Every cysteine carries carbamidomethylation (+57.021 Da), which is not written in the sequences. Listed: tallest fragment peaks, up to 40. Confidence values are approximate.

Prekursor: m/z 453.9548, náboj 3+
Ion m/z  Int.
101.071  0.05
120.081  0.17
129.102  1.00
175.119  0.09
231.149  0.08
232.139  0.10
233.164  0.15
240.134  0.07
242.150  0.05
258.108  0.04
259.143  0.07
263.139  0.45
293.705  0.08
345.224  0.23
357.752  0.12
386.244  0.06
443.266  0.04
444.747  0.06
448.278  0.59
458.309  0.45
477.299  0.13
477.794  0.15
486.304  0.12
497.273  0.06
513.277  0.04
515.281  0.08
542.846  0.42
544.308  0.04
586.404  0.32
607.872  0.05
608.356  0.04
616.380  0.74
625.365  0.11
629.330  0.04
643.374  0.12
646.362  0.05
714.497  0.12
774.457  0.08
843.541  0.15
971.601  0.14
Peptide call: KFIQEKKLIGR 99%
Mods: none
Theoretical neutral mass: 1358.8398 Da
Share of listed intensity explained: 66%
Bond coverage: 10 of 10
Protein match: Eukaryotic peptide chain release factor subunit 1 (ETF1, P62495)
Residues: 279-289
Measured neutral mass: 1358.843 Da
Residues the ladder does not order: none
Marked peaks: 616.380 -> y10++, 448.278 -> prec-NH3+++, 458.309 -> y4+, 542.846 -> y9++, 586.404 -> y5+, 345.224 -> y3+, 120.081 -> F immonium, 843.541 -> y7+, 477.794 -> y8-NH3++, 971.601 -> y8+, 477.299 -> y8-H2O++, 486.304 -> y8++, 714.497 -> y6+, 357.752 -> y6++, 232.139 -> y2+, 175.119 -> y1+, 293.705 -> y5++, 774.457 -> b6+, 259.143 -> b2-NH3+, 646.362 -> b5+, 101.071 -> Q immonium, 242.150 -> int. IQ, 607.872 -> y10-NH3++, 258.108 -> int. QE, 443.266 -> b7-NH3++, 629.330 -> b5-NH3+

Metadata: Material from Homo sapiens was analysed. Recorded for this sample: strain: HCC1143; material: cells; extract: HLA class I bound peptides (immunoprecipitation); method: Q Exactive. Fragmentation used: HCD.